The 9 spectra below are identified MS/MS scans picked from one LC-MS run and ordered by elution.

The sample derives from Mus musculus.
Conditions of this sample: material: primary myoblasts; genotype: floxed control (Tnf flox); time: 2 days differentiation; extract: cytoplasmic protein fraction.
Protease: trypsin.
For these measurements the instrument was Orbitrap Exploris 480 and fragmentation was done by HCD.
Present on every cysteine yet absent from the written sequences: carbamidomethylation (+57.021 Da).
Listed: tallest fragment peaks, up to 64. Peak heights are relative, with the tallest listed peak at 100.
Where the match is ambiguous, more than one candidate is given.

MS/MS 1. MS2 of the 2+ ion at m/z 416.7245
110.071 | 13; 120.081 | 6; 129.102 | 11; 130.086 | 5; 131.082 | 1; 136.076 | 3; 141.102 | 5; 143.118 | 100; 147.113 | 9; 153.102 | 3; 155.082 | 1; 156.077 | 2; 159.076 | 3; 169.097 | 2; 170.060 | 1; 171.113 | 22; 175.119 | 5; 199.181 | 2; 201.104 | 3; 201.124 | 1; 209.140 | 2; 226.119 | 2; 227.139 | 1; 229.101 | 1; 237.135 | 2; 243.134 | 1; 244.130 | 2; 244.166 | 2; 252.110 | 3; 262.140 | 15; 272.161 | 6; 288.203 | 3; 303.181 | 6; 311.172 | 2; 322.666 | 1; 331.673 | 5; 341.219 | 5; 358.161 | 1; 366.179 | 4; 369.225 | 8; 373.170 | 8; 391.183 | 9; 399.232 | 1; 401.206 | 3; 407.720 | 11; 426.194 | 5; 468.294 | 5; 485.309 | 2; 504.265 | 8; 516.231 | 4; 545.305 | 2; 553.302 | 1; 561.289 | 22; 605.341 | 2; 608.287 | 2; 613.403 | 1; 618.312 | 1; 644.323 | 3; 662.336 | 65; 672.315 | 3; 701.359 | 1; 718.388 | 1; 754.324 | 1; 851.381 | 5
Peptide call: GITGIEDK
Match probability: 0.99
Mods: none
Calculated monoisotopic mass: 831.4338 Da
Source protein: Transketolase (Tkt, P40142)
Peaks accounted for:
y_1-H2O 129.10
y_1-NH3 130.09
int TG-CO 131.08
a_2 143.12
y_1 147.11
b_2-H2O 153.10
int TG 159.08
b_2 171.11
int IE 243.13
y_2-H2O 244.13
a_3 244.17
y_2 262.14
b_3 272.16
b_4-H2O 311.17
y_6-H2O++ 322.67
y_6++ 331.67
int IED 358.16
y_3-H2O 373.17
y_3 391.18
int TGIE 401.21
precursor-H2O++ 407.72
y_4 504.27
b_6-H2O 553.30
y_5 561.29
y_6-H2O 644.32
y_6 662.34

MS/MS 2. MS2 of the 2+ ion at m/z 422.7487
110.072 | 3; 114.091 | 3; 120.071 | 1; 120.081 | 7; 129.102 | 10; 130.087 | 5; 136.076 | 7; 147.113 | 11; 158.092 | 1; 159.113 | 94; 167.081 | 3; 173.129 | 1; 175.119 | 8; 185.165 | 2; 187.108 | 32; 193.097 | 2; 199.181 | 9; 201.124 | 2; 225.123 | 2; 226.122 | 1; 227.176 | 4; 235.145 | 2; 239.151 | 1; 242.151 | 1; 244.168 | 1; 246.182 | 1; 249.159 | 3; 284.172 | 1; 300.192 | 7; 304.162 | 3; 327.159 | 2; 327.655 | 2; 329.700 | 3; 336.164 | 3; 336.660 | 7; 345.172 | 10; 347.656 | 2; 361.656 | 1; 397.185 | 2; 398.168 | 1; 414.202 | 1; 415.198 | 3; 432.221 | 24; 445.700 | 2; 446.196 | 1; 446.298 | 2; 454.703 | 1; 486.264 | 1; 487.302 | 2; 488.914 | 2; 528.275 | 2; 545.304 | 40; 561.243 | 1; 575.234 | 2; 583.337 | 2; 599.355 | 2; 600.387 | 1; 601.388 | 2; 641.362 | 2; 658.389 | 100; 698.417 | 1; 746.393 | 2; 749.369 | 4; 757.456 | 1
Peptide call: SVLLQER
Match probability: 0.99
Mods: none
Calculated monoisotopic mass: 843.4814 Da
Source protein: Signal recognition particle receptor subunit alpha (Srpra, Q9DBG7)
Peaks accounted for:
y_1-NH3 158.09
a_2 159.11
y_1 175.12
b_2 187.11
int LL-CO 199.18
int LL 227.18
int LQ 242.15
b_3 300.19
y_2 304.16
y_5++ 329.70
y_3-NH3 415.20
y_3 432.22
y_4-NH3 528.28
y_4 545.30
y_5-NH3 641.36
y_5 658.39
y_6 757.46

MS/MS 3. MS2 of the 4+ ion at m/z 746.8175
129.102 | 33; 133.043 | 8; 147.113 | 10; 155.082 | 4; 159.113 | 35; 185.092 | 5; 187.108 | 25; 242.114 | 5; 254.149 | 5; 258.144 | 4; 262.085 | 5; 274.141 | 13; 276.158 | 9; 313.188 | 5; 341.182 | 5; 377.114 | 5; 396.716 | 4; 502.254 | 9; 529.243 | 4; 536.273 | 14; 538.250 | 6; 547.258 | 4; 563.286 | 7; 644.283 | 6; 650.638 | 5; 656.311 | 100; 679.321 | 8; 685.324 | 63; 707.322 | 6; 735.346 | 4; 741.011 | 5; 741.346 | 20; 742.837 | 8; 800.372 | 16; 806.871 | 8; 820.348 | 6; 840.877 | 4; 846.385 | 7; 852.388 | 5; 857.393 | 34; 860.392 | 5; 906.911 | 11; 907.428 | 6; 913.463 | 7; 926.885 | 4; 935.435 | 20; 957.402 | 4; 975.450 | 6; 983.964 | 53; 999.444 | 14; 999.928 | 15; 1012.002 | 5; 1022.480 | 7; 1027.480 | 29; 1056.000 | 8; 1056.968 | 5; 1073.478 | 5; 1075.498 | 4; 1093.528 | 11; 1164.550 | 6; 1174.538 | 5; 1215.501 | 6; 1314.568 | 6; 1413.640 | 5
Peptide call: CTDPKFQGPTCETCQTCLGVCAEHK
Match probability: 0.90
Mods: only the fixed ones
Calculated monoisotopic mass: 2983.2391 Da
Source protein: Integrin beta-1 (Itgb1, P09055)
Peaks accounted for:
y_1-H2O 129.10
a_1 133.04
y_1 147.11
b_2 262.09
b_3 377.11
y_5 644.28
y_7 800.37
y_8 913.46
y_15++ 926.89
y_9 1073.48
y_10 1174.54
Probable second peptide in the scan: SVSPGVTQAVVEEHCASPEEK (3+, m/z 747.36): b_2 187.11, b_3 274.14, y_2 276.16, y_4 502.25, y_7 820.35, y_10 1215.50, y_11 1314.57, y_12 1413.64

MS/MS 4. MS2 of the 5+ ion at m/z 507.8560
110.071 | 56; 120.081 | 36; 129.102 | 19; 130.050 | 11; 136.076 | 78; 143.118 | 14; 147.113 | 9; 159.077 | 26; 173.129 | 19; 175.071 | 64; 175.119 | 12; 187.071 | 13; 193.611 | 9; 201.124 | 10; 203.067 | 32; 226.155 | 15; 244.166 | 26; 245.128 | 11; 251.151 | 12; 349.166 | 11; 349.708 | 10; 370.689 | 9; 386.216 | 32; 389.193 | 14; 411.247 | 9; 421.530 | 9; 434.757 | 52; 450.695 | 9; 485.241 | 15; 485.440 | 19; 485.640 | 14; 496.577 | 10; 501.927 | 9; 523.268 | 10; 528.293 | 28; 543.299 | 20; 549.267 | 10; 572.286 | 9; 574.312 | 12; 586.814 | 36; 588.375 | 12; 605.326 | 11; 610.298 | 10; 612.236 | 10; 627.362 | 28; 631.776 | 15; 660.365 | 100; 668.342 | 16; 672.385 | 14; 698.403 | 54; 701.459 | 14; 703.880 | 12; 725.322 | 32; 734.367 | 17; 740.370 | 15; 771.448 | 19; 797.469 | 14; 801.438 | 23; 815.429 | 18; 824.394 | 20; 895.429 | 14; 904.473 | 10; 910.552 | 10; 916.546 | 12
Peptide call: LHNFHQLSAPKPCFTFSHPNR
Match probability: 0.90
Mods: only the fixed ones
Calculated monoisotopic mass: 2534.2390 Da
Source protein: Protein arginine N-methyltransferase 5 (Prmt5, Q8CIG8)
Peaks accounted for:
Imm-H 110.07
Imm-F 120.08
y_1 175.12
y_3++ 193.61
b_2 251.15
y_3 386.22
b_6++ 389.19
y_10+++ 421.53
y_20^5 485.24
y_20^5 iso1 485.44
y_20^5 iso2 485.64
y_12+++ 496.58
y_4 523.27
y_14+++ 549.27
y_5 610.30
Probable second peptide in the scan: DSGGSHALVAVFHPK (3+, m/z 507.94): y_1 147.11, b_2 203.07, y_2 244.17, y_4 528.29, b_7 612.24, y_5 627.36, y_6 698.40, b_8 725.32, y_7 797.47, b_9 824.39, b_10 895.43, y_8 910.55

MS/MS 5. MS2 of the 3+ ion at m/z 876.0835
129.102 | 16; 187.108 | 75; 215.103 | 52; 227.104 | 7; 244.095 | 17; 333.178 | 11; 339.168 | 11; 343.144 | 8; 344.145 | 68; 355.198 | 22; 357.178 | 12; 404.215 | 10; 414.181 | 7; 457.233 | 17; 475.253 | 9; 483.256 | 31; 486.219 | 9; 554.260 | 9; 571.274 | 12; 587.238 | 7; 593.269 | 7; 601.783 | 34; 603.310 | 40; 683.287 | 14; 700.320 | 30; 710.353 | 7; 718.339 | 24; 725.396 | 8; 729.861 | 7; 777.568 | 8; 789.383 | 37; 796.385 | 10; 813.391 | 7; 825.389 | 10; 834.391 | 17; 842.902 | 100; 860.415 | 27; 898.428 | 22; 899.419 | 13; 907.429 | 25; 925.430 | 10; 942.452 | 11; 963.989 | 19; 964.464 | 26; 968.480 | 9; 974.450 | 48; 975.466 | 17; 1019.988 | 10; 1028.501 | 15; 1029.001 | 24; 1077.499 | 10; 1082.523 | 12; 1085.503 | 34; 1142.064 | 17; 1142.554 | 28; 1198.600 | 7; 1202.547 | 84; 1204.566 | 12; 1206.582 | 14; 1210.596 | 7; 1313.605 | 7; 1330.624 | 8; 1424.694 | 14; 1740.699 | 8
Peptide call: DVELNELEPEKQPMNAADGAAAGEK
Match probability: 0.99
Mods: none
Calculated monoisotopic mass: 2625.2228 Da
Source protein: Amino acid transporter heavy chain SLC3A2 (Slc3a2, P10852)
Peaks accounted for:
y_1-H2O 129.10
a_2 187.11
b_2 215.10
int EP 227.10
int NE 244.10
y_3 333.18
int ELN-H2O 339.17
int PMN 343.14
b_3 344.15
int PEK 355.20
int ELN 357.18
y_4 404.22
int PMNA 414.18
b_4 457.23
y_5 475.25
int PEKQ 483.26
int ELNE 486.22
b_5 571.27
y_13-NH3++ 593.27
y_13++ 601.78
y_7 603.31
b_6-NH3 683.29
b_6 700.32
y_8 718.34
y_15++ 729.86
y_9 789.38
b_7-NH3 796.39
b_7 813.39
y_17-NH3++ 834.39
y_17++ 842.90
y_10 860.42
y_18-H2O++ 898.43
y_18++ 907.43
b_8-NH3 925.43
b_8 942.45
y_11 974.45
y_20-NH3++ 1019.99
y_20++ 1028.50
y_20++ iso1 1029.00
y_21++ 1085.50
y_22++ 1142.06
y_13 1202.55
y_23++ 1206.58
y_14-NH3 1313.61
y_14 1330.62
b_12 1424.69

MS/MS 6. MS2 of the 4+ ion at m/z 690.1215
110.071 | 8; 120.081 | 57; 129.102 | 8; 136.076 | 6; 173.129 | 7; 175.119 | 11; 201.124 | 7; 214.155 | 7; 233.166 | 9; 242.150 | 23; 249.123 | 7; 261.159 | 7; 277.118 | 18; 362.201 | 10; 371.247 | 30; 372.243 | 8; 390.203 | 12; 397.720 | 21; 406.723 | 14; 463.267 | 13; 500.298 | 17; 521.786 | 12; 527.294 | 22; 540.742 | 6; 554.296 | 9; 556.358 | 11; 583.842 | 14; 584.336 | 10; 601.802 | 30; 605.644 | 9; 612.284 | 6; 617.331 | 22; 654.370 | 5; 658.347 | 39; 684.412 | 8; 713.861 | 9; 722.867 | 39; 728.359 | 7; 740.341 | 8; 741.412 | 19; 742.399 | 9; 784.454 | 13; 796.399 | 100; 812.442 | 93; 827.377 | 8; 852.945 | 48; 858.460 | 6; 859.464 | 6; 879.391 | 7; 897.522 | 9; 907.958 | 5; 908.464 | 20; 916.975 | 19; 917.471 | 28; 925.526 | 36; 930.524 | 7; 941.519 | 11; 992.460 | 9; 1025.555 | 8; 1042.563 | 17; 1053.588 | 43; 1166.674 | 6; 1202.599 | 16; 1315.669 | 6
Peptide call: FRPVPGSALQIFELCTQEQGKPVR
Match probability: 0.99
Mods: only the fixed ones
Calculated monoisotopic mass: 2756.4432 Da
Source protein: eEF1A lysine and N-terminal methyltransferase (Mettl13, Q91YR5)
Peaks accounted for:
Imm-F 120.08
y_1 175.12
int LQ-CO 214.16
int IF-CO 233.17
int LQ 242.15
int FE-CO 249.12
int IF 261.16
int FE 277.12
b_7-H2O++ 362.20
y_3 371.25
int IFE 390.20
b_8-H2O++ 397.72
b_8++ 406.72
b_9++ 463.27
b_4 500.30
y_9++ 521.79
b_10++ 527.29
int PGSALQ 554.30
y_5 556.36
b_11++ 583.84
y_10++ 601.80
b_6 654.37
y_11++ 658.35
y_6 684.41
y_12-H2O++ 713.86
y_12++ 722.87
b_7 741.41
a_8 784.45
y_13++ 796.40
b_8 812.44
y_14++ 852.95
b_15++ 858.46
y_15-H2O++ 907.96
y_15-NH3++ 908.46
y_15++ 916.98
y_15++ iso1 917.47
b_9 925.53
y_8 941.52
y_9-NH3 1025.56
y_9 1042.56
b_10 1053.59
b_11 1166.67
y_10 1202.60
y_11 1315.67

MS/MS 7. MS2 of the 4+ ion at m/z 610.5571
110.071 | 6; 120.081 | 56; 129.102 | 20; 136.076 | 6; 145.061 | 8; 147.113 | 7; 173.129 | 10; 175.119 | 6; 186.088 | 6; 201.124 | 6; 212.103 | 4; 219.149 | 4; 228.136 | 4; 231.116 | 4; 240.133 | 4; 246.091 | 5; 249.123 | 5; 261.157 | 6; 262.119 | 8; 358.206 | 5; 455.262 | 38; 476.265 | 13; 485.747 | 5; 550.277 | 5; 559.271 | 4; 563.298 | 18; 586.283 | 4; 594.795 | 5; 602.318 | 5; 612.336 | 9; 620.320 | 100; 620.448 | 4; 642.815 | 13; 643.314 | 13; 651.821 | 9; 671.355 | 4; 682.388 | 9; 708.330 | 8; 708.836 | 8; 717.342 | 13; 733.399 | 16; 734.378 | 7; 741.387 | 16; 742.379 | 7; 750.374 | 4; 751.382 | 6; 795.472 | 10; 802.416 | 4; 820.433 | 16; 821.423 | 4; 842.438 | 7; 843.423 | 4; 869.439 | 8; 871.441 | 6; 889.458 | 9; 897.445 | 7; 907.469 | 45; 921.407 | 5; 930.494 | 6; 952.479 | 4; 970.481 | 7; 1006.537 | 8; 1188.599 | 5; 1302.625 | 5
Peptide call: GSEKPLEQTFANMVSSLGSGMIR
Match probability: 0.99
Mods: none
Calculated monoisotopic mass: 2438.1934 Da
Source protein: Phosphatidylinositol-3-phosphatase SAC1 (Sacm1l, Q9EP69)
Peaks accounted for:
Imm-F 120.08
b_2 145.06
int SL-CO 173.13
y_1 175.12
int AN 186.09
int SL 201.12
int MV 231.12
int NM 246.09
int TF 249.12
y_4 476.27
b_9++ 485.75
b_10-H2O++ 550.28
y_5 563.30
b_11-NH3++ 586.28
b_11++ 594.80
b_6 612.34
y_6 620.32
b_12-H2O++ 642.82
b_12-NH3++ 643.31
b_12++ 651.82
b_13-H2O++ 708.33
b_13-H2O++ iso1 708.84
b_13++ 717.34
y_7 733.40
y_8 820.43
b_8 869.44
y_9-H2O 889.46
y_9 907.47
b_9-H2O 952.48
b_9 970.48
y_10 1006.54
b_11 1188.60
b_12 1302.63

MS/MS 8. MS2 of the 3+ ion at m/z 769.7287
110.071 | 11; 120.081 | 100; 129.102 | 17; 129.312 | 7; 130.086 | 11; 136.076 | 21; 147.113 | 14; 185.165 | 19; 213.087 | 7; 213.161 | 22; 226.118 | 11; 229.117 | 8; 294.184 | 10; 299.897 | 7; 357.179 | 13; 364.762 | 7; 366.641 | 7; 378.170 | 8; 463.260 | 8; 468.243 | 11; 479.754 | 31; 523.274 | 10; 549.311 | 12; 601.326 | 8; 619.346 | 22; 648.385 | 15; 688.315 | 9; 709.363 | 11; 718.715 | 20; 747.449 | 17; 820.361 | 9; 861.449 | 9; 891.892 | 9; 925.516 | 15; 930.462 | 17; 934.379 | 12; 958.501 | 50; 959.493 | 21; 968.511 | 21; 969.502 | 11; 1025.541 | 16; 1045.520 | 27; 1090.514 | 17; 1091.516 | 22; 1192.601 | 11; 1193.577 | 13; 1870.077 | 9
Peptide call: LVIDQIDNGFFSPNQPDLFK
Match probability: 0.90
Mods: none
Calculated monoisotopic mass: 2306.1583 Da
Source protein: Glycogen phosphorylase, liver form (Pygl, Q9ET01)
Peaks accounted for:
Imm-F 120.08
y_1-H2O 129.10
y_1-NH3 130.09
y_1 147.11
a_2 185.17
int PD 213.09
b_2 213.16
int QP 226.12
int ID 229.12
y_2 294.18
int IDQ 357.18
y_8++ 479.75
y_9++ 523.27
y_5 619.35
y_7 861.45
y_8 958.50
b_9 968.51
y_10 1192.60

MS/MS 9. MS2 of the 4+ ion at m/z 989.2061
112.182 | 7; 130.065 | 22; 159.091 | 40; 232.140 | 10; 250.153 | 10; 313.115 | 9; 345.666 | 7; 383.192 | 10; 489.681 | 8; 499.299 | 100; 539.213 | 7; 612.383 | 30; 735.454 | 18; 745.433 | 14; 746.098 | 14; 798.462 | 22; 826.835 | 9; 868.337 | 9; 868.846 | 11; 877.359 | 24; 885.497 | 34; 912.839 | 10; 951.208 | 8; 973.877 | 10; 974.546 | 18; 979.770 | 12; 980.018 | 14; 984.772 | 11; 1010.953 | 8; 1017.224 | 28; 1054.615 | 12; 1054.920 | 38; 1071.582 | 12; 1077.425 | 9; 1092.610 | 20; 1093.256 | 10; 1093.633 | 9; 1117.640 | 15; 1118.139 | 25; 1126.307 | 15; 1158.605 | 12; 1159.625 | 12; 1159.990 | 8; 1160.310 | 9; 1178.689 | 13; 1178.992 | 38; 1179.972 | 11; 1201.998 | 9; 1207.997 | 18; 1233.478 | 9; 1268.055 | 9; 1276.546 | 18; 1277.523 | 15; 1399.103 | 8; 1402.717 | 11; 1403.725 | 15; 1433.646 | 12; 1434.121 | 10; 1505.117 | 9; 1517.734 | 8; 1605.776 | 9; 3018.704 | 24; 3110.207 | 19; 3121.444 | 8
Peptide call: HNCAHNEDVGVTCTGTPGLDTISDPFSWSWLPGLGR
Match probability: 0.90
Mods: only the fixed ones
Calculated monoisotopic mass: 3952.7897 Da
Source protein: Soluble scavenger receptor cysteine-rich domain-containing protein SSC5D (Ssc5d, Q8BV57)
Peaks accounted for:
Imm-W 159.09
y_2 232.14
y_5++ 250.15
int PGLD 383.19
b_8++ 489.68
y_5 499.30
b_9++ 539.21
y_6 612.38
y_7 798.46
b_15++ 826.84
b_16-H2O++ 868.34
b_16-NH3++ 868.85
b_16++ 877.36
y_8 885.50
b_19++ 1010.95
y_9 1071.58
b_9 1077.43
y_10 1158.61
b_24++ 1276.55
y_12 1402.72
y_12 iso1 1403.73
y_13 1517.73